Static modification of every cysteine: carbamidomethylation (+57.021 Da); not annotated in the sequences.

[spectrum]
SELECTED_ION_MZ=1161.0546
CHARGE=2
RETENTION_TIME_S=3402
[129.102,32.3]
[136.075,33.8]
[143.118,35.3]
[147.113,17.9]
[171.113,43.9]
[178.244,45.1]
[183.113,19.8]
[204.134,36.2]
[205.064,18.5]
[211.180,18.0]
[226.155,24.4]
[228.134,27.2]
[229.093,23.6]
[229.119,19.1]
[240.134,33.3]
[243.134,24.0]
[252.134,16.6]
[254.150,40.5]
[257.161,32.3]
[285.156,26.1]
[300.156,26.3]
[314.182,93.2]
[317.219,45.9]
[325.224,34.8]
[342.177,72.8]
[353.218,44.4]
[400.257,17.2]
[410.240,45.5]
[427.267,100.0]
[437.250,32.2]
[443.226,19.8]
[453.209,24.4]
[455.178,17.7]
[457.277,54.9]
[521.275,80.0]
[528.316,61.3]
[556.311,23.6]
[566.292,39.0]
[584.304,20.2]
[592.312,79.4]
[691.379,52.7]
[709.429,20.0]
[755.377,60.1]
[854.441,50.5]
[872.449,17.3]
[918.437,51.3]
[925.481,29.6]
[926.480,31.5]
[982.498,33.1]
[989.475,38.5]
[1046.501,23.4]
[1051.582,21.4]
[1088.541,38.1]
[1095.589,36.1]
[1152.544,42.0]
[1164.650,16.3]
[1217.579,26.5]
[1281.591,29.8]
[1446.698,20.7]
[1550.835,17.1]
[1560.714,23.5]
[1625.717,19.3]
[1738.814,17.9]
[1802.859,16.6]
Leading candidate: GGGLGIELDDLEYAYYAGM[+15.9949]LGK
Chance of being right: 99%
PTMs: oxidation on M19 | Calculated mass: 2320.0933 Da | Share of listed intensity explained: 60% | Cleavages seen: 13 of 21 | Observed mass: 2320.095 Da | Termini: one end was not made by the enzyme | Stretches of unproven order: G1-L4, I6-E7, L8-L11, G18-M19
Annotated peaks: y1-H2O = 129.102; Y immonium = 136.075; y1 = 147.113; y2 = 204.134; GGL internal = 228.134; a4 = 257.161; b4 = 285.156; GIE internal = 300.156; a5 = 314.182; y3 = 317.219; b5 = 342.177; y4-CH4SO = 400.257; b6-H2O = 437.250; y5-CH4SO = 457.277; y5 = 521.275; y6-CH4SO = 528.316; a7 = 556.311; b7-H2O = 566.292; b7 = 584.304; y6 = 592.312; y7-CH4SO = 691.379; y7 = 755.377; y8-CH4SO = 854.441; y8 = 918.437; y9-CH4SO = 925.481; y9-CH4SO+i = 926.480; y9 = 989.475; y10-CH4SO = 1088.541; y10 = 1152.544; y11-CH4SO = 1217.579; y11 = 1281.591; y14-CH4SO = 1560.714; y16-CH4SO = 1802.859

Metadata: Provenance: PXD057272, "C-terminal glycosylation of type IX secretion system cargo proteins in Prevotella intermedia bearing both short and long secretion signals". Material from Prevotella intermedia ATCC 25611 = DSM 20706 was analysed. Anaerobic culture 24 h; membrane, vesicle and culture fluid fractions; partial TFMS deglycosylation; SDS-PAGE into 12 gel segments, in-gel trypsin digestion; nanoLC-MS/MS on Orbitrap Fusion Lumos with FAIMS (-25/-45 V), HCD and targeted CID. Sample details: strain: ATCC 25611; medium: brain-heart infusion and tryptic soy broth with hemin, vitamin K and cysteine; time: 24 h growth. Protease used: trypsin. These spectra were measured on Orbitrap Fusion Lumos.